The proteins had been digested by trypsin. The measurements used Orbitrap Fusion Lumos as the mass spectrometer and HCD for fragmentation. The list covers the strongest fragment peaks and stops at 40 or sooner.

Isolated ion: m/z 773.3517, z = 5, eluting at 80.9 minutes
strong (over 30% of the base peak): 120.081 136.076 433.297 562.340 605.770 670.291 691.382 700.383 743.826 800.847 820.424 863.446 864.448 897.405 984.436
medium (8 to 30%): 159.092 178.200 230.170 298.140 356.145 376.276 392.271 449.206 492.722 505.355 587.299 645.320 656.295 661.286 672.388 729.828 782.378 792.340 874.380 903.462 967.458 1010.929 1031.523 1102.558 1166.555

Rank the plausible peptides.
[+229.1629]-WNDHDSPEEFNFASDVLDYWAQM[+15.9949]EEEGK[+229.1629]
Reliability: 0.99
Close rivals: -

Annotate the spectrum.
| m/z | ion |
|---|---|
| 120.08 | immonium F |
| 136.08 | immonium Y |
| 159.09 | immonium W |
| 230.17 | cleaved tag |
| 356.15 | internal-PEE |
| 376.28 | y1 |
| 433.30 | y2 |
| 449.21 | b5²⁺ |
| 492.72 | b6²⁺ |
| 562.34 | y3 |
| 605.77 | b8²⁺ |
| 645.32 | b3 |
| 661.29 | b9-H2O²⁺ |
| 670.29 | b9²⁺ |
| 691.38 | y4 |
| 743.83 | b10²⁺ |
| 782.38 | b4 |
| 792.34 | b11-NH3²⁺ |
| 800.85 | b11²⁺ |
| 820.42 | y5 |
| 874.38 | b12²⁺ |
| 897.41 | b5 |
| 903.46 | y6-CH4SO |
| 967.46 | y6 |
| 984.44 | b6 |
| 1010.93 | b15²⁺ |
| 1031.52 | y7-CH4SO |
| 1102.56 | y8-CH4SO |
| 1166.56 | y8 |

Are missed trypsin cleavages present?
No site was missed.

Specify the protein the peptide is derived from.
Acyl-coenzyme A synthetase ACSM1, mitochondrial (Acsm1, Q91VA0), residues 36 to 63.